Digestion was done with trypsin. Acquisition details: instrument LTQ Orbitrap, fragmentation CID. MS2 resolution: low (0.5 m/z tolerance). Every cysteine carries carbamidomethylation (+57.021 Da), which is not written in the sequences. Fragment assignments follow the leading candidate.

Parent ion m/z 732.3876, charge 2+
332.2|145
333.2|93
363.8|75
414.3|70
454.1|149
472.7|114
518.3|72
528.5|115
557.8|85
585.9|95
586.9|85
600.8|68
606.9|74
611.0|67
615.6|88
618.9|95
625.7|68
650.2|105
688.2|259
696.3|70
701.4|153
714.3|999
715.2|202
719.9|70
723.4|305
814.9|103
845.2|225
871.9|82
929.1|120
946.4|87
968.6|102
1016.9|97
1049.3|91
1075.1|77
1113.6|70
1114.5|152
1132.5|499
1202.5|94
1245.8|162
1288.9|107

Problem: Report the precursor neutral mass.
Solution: By the relation M = (m/z − 1.00728) × 2, M is 1462.761 Da.

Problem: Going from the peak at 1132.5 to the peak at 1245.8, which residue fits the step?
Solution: A gap of 113.3 fits leucine or isoleucine (L/I), residue mass 113.1.

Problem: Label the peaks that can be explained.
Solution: 845.2 is y8, 946.4 is y9 +T, 1132.5 is y11 +GE, 1245.8 is y12 +I, 332.2 is b3 +M(+15.99)AI, 518.3 is b5 +GE, 1202.5 is b12, 414.3 is y8-H2O(2+), 557.8 is y11-H2O(2+), 714.3 is b7-H2O, 1113.6 is b11-H2O, 1114.5 is b11-NH3 or y11-H2O, 723.4 is precursor-H2O(2+), 715.2 is b7-H2O iso1

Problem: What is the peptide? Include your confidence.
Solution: M(+15.99)AIGETITNIAASR
Estimated confidence: 99%
Alternative assignments: none close

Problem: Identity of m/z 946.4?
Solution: What appears at m/z 946.4 is y9, namely the last 9 residues (TITNIAASR), charge 1+.